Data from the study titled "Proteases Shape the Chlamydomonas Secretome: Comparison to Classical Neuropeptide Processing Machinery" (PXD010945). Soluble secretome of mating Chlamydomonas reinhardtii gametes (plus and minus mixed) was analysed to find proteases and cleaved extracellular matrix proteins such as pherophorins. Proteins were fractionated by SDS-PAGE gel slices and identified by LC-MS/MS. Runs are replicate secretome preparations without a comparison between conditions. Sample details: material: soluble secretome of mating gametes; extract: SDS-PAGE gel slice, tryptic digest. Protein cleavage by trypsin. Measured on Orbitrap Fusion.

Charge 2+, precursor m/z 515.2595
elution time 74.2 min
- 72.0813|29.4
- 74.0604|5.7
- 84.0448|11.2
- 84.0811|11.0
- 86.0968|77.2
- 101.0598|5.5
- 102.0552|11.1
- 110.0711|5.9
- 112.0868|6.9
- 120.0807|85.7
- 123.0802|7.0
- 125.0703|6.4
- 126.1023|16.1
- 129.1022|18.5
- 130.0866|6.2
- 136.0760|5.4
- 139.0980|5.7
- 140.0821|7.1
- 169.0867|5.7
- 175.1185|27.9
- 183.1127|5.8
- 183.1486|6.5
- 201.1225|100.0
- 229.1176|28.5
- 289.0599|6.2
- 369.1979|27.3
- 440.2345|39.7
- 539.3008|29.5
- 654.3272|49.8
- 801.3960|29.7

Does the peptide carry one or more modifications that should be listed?
Nope.

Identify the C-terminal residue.
Arginine, written R.

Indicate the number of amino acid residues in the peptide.
The peptide is 9 residues long.

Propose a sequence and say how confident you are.
* DLFDVAGHR - firm, 99%

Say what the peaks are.
  72.0813 V immonium
  86.0968 L/I immonium
  110.0711 H immonium
  112.0868 R-NH3 immonium
  120.0807 F immonium
  175.1185 y1+
  201.1225 a2+
  229.1176 b2+
  369.1979 y3+
  440.2345 y4+
  539.3008 y5+
  654.3272 y6+
  801.3960 y7+

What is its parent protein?
Amidase domain-containing protein (CHLRE_11g467630v5, A0A2K3D7H8), residues 92 to 100.